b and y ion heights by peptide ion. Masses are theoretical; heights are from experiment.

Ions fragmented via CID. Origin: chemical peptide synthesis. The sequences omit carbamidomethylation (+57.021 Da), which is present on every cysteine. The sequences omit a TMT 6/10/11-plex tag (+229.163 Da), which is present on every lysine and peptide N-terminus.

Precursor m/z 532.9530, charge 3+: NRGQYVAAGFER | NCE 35
175.119	230	y1
226.119	20	y3 2+
250.661	60	b2 2+
279.172	40	b3 2+
304.162	20	y2
343.201	60	b4 2+
344.213	20	b1
424.732	200	b5 2+
451.230	40	y3
456.732	10	y8 2+
474.267	330	b6 2+
500.314	50	b2
508.251	230	y4
509.785	310	b7 2+
545.304	160	b8 2+
557.336	30	b3
573.815	759	b9 2+
579.289	260	y5
627.323	50	y11 2+
647.349	569	b10 2+
650.326	500	y6
685.394	30	b4
711.870	999	b11 2+
749.394	140	y7
848.458	30	b5
912.457	50	y8
947.526	30	b6
1018.563	20	b7
1089.600	10	b8
1097.537	30	y10
1146.622	40	b9

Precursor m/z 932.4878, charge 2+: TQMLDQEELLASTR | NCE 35
331.218	70	b1
363.199	30	y3
434.236	60	y4
459.276	170	b2
459.748	30	y8 2+
547.320	60	y5
590.317	210	b3
660.404	220	y6
703.401	240	b4
789.446	200	y7
818.428	999	b5
918.489	80	y8
946.487	130	b6
1046.548	729	y9
1075.529	150	b7
1161.575	250	y10
1204.572	260	b8
1274.659	200	y11
1317.656	160	b9
1405.699	140	y12
1430.740	120	b10
1501.777	80	b11
1533.758	70	y13
1588.809	10	b12
1689.857	30	b13

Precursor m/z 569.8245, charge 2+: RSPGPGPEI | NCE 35
358.197	70	y3
362.719	50	b5 2+
386.271	70	b1
391.230	90	b6 2+
415.219	40	y4
439.756	140	b7 2+
473.303	80	b2
504.277	999	b8 2+
512.271	300	y5
627.378	80	b4
666.346	210	y7
753.378	50	y8
781.452	60	b6
878.505	40	b7

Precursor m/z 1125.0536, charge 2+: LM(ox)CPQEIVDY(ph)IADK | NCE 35
343.254	90	b1
376.276	979	y1
490.290	230	b2
491.303	290	y2
562.340	250	y3
623.320	20	y8 2+
650.320	380	b3
675.424	140	y4
747.373	20	b4
751.871	100	y10 2+
800.397	90	y11 2+
875.432	240	b5
918.453	999	y5
953.930	130	y13 2+
1004.474	519	b6
1033.480	480	y6
1117.558	30	b7
1132.549	200	y7
1216.627	260	b8
1245.633	280	y8
1331.654	979	b9
1374.676	100	y9
1502.734	100	y10
1574.683	130	b10
1599.787	589	y11
1687.767	140	b11
1758.805	120	b12
1759.818	170	y12
1873.831	769	b13
1906.853	90	y13

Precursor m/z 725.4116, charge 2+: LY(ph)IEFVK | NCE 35
343.254	270	b1
376.276	999	y1
475.344	440	y2
554.288	50	y6 2+
586.284	350	b2
622.413	759	y3
699.368	270	b3
751.455	420	y4
828.411	709	b4
864.539	370	y5
975.479	559	b5
1074.547	829	b6
1107.569	400	y6

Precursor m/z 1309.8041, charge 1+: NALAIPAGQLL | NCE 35
415.250	110	b2
528.334	280	b3
598.356	140	y6
599.371	689	b4
711.440	80	y7
712.456	999	b5
809.508	10	b6
880.545	80	b7
937.567	40	b8
1065.625	180	b9
1178.709	270	b10

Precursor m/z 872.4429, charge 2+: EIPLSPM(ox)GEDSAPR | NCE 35
359.213	555	b1
430.241	666	y4
472.297	888	b2
545.268	111	y5
682.434	222	b4
769.466	333	b5
975.420	222	y9
1062.452	111	y10
1272.589	999	y12
1314.645	333	b10
1385.673	111	y13

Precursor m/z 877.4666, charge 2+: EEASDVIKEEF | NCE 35
359.213	120	b1
488.255	210	b2
559.292	110	b3
598.324	10	y8 2+
646.325	70	b4
665.885	440	b8 2+
698.364	20	y10 2+
730.406	759	b9 2+
761.352	839	b5
781.429	350	y4
794.927	999	b10 2+
860.420	310	b6
894.513	190	y5
973.504	220	b7
993.582	579	y6
1108.609	90	y7
1195.641	150	y8
1266.678	210	y9
1395.720	110	y10

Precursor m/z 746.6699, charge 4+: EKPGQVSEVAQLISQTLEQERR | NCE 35
230.635	51	y3 2+
294.664	51	y4 2+
331.220	92	y2
359.213	173	b1
407.265	20	b3 2+
415.728	20	y6 2+
435.776	31	b4 2+
466.251	10	y7 2+
499.805	285	b5 2+
530.281	20	y8 2+
549.340	173	b6 2+
573.797	41	y9 2+
588.321	31	y4
592.856	102	b7 2+
600.659	10	y15 3+
630.339	41	y10 2+
657.377	459	b8 2+
662.692	10	y17 3+
686.881	31	y11 2+
705.378	10	y18 3+
706.911	285	b9 2+
716.471	92	b2
717.364	51	y5
724.385	51	y19 3+
750.910	51	y12 2+
806.459	316	b11 2+
813.523	51	b3
830.448	10	y6
835.963	92	y14 2+
863.001	20	b12 2+
870.545	41	b4
875.822	184	y21 3+
919.543	245	b13 2+
931.496	41	y7
937.187	153	b21 3+
944.000	999	y16 2+
963.059	41	b14 2+
993.534	143	y17 2+
998.604	31	b5
1027.088	10	b15 2+
1057.564	31	y18 2+
1077.612	20	b16 2+
1086.074	31	y19 2+
1097.672	10	b6
1134.601	296	y20 2+
1146.586	20	y9
1198.676	82	b18 2+
1262.705	10	b19 2+
1313.747	10	b8
1327.226	31	b20 2+
1483.852	20	b10

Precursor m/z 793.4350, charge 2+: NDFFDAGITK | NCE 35
344.213	70	b1
376.276	110	y1
459.240	470	b2
477.323	190	y2
590.407	50	y3
606.308	120	b3
647.429	170	y4
718.466	999	y5
753.377	120	b4
833.493	110	y6
868.404	959	b5
939.441	100	b6
980.561	80	y7
996.462	80	b7
1109.547	170	b8
1127.630	380	y8
1210.594	60	b9
1242.657	70	y9